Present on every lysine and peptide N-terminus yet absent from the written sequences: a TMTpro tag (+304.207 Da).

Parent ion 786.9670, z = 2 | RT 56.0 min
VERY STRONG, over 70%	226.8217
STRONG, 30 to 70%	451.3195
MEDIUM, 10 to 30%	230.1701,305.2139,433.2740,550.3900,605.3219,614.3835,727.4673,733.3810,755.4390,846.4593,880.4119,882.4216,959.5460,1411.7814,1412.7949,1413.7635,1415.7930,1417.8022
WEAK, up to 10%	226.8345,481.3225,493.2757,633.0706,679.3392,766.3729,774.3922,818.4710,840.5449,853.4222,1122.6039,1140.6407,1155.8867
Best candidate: QGDQIIYK (99%)
Chemical formula: C59[13C]14H119N13[15N]4O20
Precursor error: +1.7 ppm
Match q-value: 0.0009
Precursor neutral mass: 1571.919 Da
Fragment annotation: whole tag = 305.2139; b1 = 433.2740; y1 = 451.3195; b3 = 605.3219; y2 = 614.3835; y3 = 727.4673; b4 = 733.3810; a5 = 818.4710; y4 = 840.5449; b5 = 846.4593; b6 = 959.5460; b7 = 1122.6039; y7 = 1140.6407

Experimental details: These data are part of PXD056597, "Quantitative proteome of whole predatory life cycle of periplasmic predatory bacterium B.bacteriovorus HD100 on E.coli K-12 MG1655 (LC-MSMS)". This one is from Bdellovibrio bacteriovorus HD100. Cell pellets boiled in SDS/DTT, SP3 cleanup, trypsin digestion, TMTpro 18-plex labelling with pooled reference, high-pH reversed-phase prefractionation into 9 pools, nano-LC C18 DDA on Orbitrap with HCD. Recorded for this sample: strain: HD100 and K-12 MG1655; material: cell pellet; genotype: wild type; medium: Ca/HEPES buffer. Digestion of the proteins employed trypsin. The instrument was Orbitrap Fusion Lumos.